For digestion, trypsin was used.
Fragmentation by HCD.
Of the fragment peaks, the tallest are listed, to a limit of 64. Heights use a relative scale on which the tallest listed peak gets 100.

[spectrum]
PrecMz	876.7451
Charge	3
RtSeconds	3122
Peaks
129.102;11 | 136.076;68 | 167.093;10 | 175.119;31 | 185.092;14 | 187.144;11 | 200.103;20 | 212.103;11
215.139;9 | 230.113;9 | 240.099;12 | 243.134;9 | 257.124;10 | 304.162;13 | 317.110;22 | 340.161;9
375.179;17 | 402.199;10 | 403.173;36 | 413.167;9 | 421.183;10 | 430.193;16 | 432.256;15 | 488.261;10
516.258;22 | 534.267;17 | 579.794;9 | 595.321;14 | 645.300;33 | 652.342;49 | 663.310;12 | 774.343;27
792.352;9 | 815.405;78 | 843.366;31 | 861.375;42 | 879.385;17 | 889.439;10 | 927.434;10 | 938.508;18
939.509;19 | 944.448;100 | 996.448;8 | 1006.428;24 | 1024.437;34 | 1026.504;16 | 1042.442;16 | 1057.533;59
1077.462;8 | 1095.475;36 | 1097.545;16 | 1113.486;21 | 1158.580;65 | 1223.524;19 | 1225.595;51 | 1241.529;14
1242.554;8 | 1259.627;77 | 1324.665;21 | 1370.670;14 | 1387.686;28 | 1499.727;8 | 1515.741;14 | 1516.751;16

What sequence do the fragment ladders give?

The precursor ion at m/z 876.7451 carries charge 3+, so its neutral mass is 2627.213 Da.

y ions in order from the C-terminus, measured from water plus a proton (19.018):
y1 175.119: +156.101 = R
y2 304.162: +129.043 = E
y3 432.256: +128.094 = K
y4 595.321: +163.065 = Y
y5 652.342: +57.021 = G
y6 815.405: +163.063 = Y
y7 944.448: +129.043 = E
y8 1057.533: +113.085 = L/I
y9 1158.580: +101.047 = T
y10 1259.627: +101.047 = T
y11 1387.686: +128.059 = Q
y12 1515.741: +128.055 = Q
MH+ - last y ion: 1112.48 = a gap that this step does not resolve

b ions: N-terminus first, starting mass one proton (1.007):
b? 421.183: +420.176 = a gap that this step does not resolve
b? 534.267: +113.084 = L/I
b? 663.310: +129.043 = E
b? 792.352: +129.042 = E
b? 879.385: +87.033 = S
b? 1042.442: +163.057 = Y
b? 1113.486: +71.044 = A

These steps get as far as <gap 420.176>LEESYAQQTTLEYGYKER, leaving the gaps open. L is written for L/I.

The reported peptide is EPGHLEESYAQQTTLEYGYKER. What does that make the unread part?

EPGH weighs 420.176, for the gap of 420.176.
The peptide's calculated mass is 2627.214 Da.

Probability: 99%
Peak labels: y(7) (944.448), y(6) (815.405), y(10) (1259.627), imm Y (136.076), y(9) (1158.580), y(8) (1057.533), y(5) (652.342), b(8)-H2O (861.375), b(10)-H2O (1095.475), b(4)-H2O (403.173), b(9)-H2O (1024.437), b(6)-H2O (645.300), y(1) (175.119), y(11) (1387.686), b(7)-H2O (774.343), b(5)-H2O (516.258), b(10) (1113.486), internal-AQ (200.103), b(11)-H2O (1223.524), b(8) (879.385), b(5) (534.267), b(9) (1042.442), y(12) isotope (1516.751), y(3) (432.256), y(12) (1515.741), y(4) (595.321), y(11)-NH3 (1370.670), y(2) (304.162), b(6) (663.310), internal-QT-H2O (212.103), internal-TL-CO (187.144), b(4) (421.183), internal-QQ (257.124), internal-TL (215.139), y(9)++ (579.794), b(7) (792.352), internal-QT (230.113), internal-LE (243.134)